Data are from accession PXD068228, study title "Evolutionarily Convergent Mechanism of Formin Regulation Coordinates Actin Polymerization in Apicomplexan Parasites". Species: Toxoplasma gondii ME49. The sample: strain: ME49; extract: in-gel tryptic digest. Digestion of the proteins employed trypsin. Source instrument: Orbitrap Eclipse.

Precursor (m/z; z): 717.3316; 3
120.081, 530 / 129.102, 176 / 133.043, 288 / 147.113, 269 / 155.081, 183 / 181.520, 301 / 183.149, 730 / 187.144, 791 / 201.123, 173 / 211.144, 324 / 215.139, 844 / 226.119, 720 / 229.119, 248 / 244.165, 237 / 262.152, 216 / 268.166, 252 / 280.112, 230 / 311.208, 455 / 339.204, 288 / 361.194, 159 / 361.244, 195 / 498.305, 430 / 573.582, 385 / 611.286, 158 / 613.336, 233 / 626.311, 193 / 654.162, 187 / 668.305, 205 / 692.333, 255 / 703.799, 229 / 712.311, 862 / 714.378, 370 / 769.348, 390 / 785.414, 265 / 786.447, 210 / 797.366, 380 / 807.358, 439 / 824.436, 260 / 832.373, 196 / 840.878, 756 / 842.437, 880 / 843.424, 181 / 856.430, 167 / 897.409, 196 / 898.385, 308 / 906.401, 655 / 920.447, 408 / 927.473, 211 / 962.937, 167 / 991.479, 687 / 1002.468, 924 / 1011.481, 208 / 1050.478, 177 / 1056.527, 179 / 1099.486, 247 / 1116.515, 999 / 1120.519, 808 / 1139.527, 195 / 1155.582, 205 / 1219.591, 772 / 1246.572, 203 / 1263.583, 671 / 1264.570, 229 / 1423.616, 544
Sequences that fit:
- AGPLMSGIC[Carbamidomethyl]FNC[Carbamidomethyl]GATDHTLK: high, 99%
PTMs: carbamidomethylation on C9 and carbamidomethylation on C12
Formula: C90H144N26O29S3
Theoretical neutral mass: 2148.9755 Da
Bonds covered: 16 of 19
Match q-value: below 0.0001
Organism: Toxoplasma gondii
Precursor neutral mass: 2148.973 Da
Order not shown by the fragments: A1-G2, G7-I8, T18-L19
Assignments: 120.081 -> imm F, 129.102 -> y1-H2O, 133.043 -> imm C(cam), 147.113 -> y1, 155.081 -> int(GP), 183.149 -> int(PL-CO), 211.144 -> int(PL), 226.119 -> b3, 268.166 -> int(GPL), 311.208 -> a4, 339.204 -> b4, 361.244 -> y3, 498.305 -> y4, 613.336 -> y5, 703.799 -> y12-NH3++, 712.311 -> y12++, 714.378 -> y6, 785.414 -> y7, 797.366 -> y14++, 824.436 -> y8-H2O, 832.373 -> y15-NH3++, 840.878 -> y15++, 842.437 -> y8, 897.409 -> y16-H2O++, 906.401 -> y16++, 962.937 -> y17++, 1002.468 -> y9, 1011.481 -> y18++, 1099.486 -> y10-NH3, 1116.515 -> y10, 1246.572 -> y11-NH3, 1263.583 -> y11, 1423.616 -> y12
Likely interfering peptide: TLVEALDTM[Oxidation]EAPK/2 at m/z 717.36, with 215.139 -> b2, 244.165 -> y2, 692.333 -> y6, 807.358 -> y7, 920.447 -> y8, 991.479 -> y9, 1120.519 -> y10, 1219.591 -> y11